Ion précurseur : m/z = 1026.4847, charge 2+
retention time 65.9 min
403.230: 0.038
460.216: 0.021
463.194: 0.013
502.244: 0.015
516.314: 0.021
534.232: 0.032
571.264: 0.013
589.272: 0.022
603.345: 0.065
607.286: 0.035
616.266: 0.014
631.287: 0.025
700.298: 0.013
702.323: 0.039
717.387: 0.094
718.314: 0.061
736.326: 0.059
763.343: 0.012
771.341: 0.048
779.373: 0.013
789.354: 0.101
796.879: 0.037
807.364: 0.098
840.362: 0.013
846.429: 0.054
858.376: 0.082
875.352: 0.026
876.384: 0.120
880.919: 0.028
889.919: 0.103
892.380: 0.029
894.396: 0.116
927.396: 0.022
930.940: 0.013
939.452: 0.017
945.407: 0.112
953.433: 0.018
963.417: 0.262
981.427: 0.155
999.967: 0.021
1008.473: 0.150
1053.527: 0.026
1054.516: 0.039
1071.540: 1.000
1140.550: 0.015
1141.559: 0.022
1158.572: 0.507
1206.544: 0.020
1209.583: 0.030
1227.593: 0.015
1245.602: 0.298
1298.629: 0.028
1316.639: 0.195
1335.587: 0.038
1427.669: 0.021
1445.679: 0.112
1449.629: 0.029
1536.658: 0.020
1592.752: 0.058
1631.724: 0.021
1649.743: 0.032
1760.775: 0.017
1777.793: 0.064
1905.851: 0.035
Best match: SSVWFEASSPQENSLQGAK [0.99]
Chemical formula: C89H134N24O32
Intensity explained: 86%
Backbone bonds with an ion: 15 of 18
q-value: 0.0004
Precursor neutral mass: 2050.955 Da
Order not shown by the fragments: P10-Q11, G17-A18
Explained peaks: y4+ = 403.230, y5+ +L = 516.314, y6+ +S = 603.345, y7+ +N = 717.387, y8+ +E = 846.429, y10+ +PQ = 1071.540, y11+ +S = 1158.572, y12+ +S = 1245.602, y13+ +A = 1316.639, y14+ +E = 1445.679, y15+ +F = 1592.752, y15++ = 796.879, y16++ +W = 889.919, y17++ +V = 939.452, b4+ = 460.216, b5+ +F = 607.286, b6+ +E = 736.326, b7+ +A = 807.364, b8+ +S = 894.396, b9+ +S = 981.427, b11+ +PQ = 1206.544, b12+ +E = 1335.587, b13+ +N = 1449.629, b14+ +S = 1536.658, b15+ +L = 1649.743, b16+ +Q = 1777.793, b18+ +GA = 1905.851, y10-H2O+ = 1053.527, y10-NH3+ = 1054.516, y12-H2O+ = 1227.593, y13-H2O+ = 1298.629, y14-H2O+ = 1427.669, y16-H2O++ = 880.919, y17-NH3++ = 930.940, b5-H2O+ = 589.272, b6-H2O+ = 718.314, b7-H2O+ = 789.354, b8-H2O+ = 876.384, b9-H2O+ = 963.417, b15-H2O+ = 1631.724, b16-NH3+ = 1760.775, a7+ = 779.373, a9+ = 953.433, int WFE = 463.194, int WFEA = 534.232

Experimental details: Digestion was done with trypsin. Instrument: LTQ Orbitrap Velos, CID.